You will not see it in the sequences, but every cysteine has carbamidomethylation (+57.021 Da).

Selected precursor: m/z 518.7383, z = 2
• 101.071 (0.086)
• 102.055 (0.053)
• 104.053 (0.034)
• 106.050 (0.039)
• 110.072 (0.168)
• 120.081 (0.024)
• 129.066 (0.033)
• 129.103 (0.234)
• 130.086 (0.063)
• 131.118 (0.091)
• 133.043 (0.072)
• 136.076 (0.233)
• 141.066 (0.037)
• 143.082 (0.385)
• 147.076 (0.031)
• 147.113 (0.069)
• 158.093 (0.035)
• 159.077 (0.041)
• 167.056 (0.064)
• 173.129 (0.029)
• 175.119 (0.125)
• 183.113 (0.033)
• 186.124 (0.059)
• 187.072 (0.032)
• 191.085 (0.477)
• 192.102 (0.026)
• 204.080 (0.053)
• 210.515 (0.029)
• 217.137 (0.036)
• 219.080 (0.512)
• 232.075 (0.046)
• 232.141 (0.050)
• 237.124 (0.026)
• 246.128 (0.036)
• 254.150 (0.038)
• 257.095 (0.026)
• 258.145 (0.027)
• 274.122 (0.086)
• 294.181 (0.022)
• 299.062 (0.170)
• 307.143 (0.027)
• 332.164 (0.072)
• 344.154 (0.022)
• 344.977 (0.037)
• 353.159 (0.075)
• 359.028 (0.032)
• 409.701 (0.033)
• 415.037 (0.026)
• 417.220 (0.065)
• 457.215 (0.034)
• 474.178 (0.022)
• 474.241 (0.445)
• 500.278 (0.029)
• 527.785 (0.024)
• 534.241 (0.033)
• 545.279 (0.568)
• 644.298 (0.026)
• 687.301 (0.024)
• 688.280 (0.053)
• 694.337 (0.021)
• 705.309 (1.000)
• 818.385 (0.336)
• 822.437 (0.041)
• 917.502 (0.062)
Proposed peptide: SMICAGGQGR [99%]
Theoretical neutral mass: 1035.4590 Da | Mass error: +3.0 ppm | Explained intensity: 58% | Cleavages seen: 7 of 9 | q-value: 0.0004 | Source protein: Uncharacterized protein LOC116307994 (LOC116307994, A0A6P8JC88) | Order not shown by the fragments: S1-M2, G7-Q8
Peak identities: y1 at 175.119, y2 at 232.141, y4 at 417.220, y5 at 474.241, y6 at 545.279, y7 at 705.309, y7^2+ at 353.159, y8^2+ at 409.701, b2 at 219.080, b3 at 332.164, y1-NH3 at 158.093, y5-NH3 at 457.215, y7-NH3 at 688.280, a2 at 191.085, AG internal at 129.066, CA-CO internal at 204.080, CA internal at 232.075, IC-CO internal at 246.128, IC internal at 274.122, imm Q at 101.071, imm M at 104.053, imm C(cam) at 133.043

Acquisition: Species: Actinia fragacea. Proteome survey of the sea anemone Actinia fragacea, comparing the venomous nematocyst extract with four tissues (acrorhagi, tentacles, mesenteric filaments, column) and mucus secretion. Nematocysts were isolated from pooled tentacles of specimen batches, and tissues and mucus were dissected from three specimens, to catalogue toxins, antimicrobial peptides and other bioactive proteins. Recorded for this sample: extract: SDT buffer protein extract, trypsin digest. Proteins were digested with trypsin. MS instrument: Q Exactive HF | fragmentation: HCD.